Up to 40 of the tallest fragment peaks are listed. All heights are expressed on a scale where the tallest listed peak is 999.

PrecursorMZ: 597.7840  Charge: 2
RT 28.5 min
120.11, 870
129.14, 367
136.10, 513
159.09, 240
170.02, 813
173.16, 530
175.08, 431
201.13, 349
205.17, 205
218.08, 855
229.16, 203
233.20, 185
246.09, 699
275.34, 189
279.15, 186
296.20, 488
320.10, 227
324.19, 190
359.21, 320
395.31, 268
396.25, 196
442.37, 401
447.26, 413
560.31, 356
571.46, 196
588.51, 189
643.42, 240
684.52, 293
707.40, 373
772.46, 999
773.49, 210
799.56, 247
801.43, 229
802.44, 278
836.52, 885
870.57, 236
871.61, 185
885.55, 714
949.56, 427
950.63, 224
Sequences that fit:
1. NMIEM[+15.9949]ISNAR 0.99
Modifications: oxidation on M5
Theoretical neutral mass: 1193.5533 Da
Precursor error: +0.1 ppm
Cleavages seen: 6 of 9
Observed mass: 1193.553 Da
Order not shown by the fragments: N1-M2, S7-A9
Peak annotations:
120.11, 870 = n/a
129.14, 367 = n/a
136.10, 513 = n/a
159.09, 240 = n/a
170.02, 813 = n/a
173.16, 530 = n/a
175.08, 431 = y1
201.13, 349 = n/a
205.17, 205 = n/a
218.08, 855 = a2
229.16, 203 = b2-NH3 or y2-NH3
233.20, 185 = n/a
246.09, 699 = b2 or y2
275.34, 189 = n/a
279.15, 186 = n/a
296.20, 488 = n/a
320.10, 227 = n/a
324.19, 190 = n/a
359.21, 320 = b3
395.31, 268 = n/a
396.25, 196 = n/a
442.37, 401 = n/a
447.26, 413 = y4
560.31, 356 = y5
571.46, 196 = n/a
588.51, 189 = n/a
643.42, 240 = n/a
684.52, 293 = n/a
707.40, 373 = y6
772.46, 999 = n/a
773.49, 210 = n/a
799.56, 247 = n/a
801.43, 229 = n/a
802.44, 278 = n/a
836.52, 885 = y7
870.57, 236 = n/a
871.61, 185 = n/a
885.55, 714 = n/a
949.56, 427 = y8
950.63, 224 = y8 iso1

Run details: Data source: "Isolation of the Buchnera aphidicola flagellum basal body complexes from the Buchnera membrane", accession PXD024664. Source organism: Buchnera aphidicola str. APS (Acyrthosiphon pisum). Conditions of this sample: strain: APS (symbiont of Acyrthosiphon pisum); material: Buchnera cells isolated from pea aphids; host: Acyrthosiphon pisum line LSR1, 4th instar. Proteins were proteolysed with trypsin. The instrument in this experiment was Orbitrap Fusion. The fragment scans are low resolution (about ±0.5 m/z).